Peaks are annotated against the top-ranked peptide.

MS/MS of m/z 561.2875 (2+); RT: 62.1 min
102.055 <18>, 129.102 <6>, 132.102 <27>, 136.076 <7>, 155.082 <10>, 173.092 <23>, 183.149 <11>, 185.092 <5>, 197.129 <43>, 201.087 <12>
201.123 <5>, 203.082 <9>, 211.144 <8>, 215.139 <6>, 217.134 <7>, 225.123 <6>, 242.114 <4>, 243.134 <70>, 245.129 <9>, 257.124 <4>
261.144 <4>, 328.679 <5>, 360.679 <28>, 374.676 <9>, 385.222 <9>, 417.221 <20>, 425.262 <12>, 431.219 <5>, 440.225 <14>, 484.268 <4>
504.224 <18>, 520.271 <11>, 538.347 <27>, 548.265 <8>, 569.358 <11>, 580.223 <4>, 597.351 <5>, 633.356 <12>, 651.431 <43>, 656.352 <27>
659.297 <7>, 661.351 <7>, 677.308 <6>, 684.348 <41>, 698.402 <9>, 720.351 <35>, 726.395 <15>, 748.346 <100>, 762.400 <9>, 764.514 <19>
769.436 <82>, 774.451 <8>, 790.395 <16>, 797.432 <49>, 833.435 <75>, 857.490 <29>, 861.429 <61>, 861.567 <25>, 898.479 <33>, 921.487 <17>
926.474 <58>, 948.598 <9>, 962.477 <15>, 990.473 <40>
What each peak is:
E immonium	102.055
y1	132.102
a2	173.092
b2	201.087
y2-H2O	243.134
y2	261.144
b6++	374.676
b7++	431.219
b4-CH4SO	440.225
b4	504.224
M(+15.99)RPF internal	548.265
b6-CH4SO	684.348
a6	720.351
b6	748.346
y6	774.451
b7-CH4SO	797.432
a7	833.435
y7-CH4SO	857.490
b7	861.429
y7	921.487
b8-CH4SO	926.474
a8	962.477
b8	990.473
Top hit: AEM(+15.99)RPFIEI, 99%
PTMs: oxidation on M3 | Formula: C50H80N12O15S | Calculated monoisotopic mass: 1120.5587 Da | Protein: Methionine synthase (MTR, Q99707) | Organism: Homo sapiens
Apparently also in the isolation window: ATSPIIIHRL [z=2] - y3 425.262, y4 538.347, y5 651.431, y6 764.514, y7 861.567, y8 948.598

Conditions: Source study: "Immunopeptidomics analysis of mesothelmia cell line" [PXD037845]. Sample origin: Homo sapiens. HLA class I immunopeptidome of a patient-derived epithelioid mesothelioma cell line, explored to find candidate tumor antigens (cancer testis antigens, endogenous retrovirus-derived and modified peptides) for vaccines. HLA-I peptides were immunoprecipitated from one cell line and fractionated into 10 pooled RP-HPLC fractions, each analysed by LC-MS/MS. No digest: the peptides were measured without adding a protease. Which instrument? Orbitrap Fusion.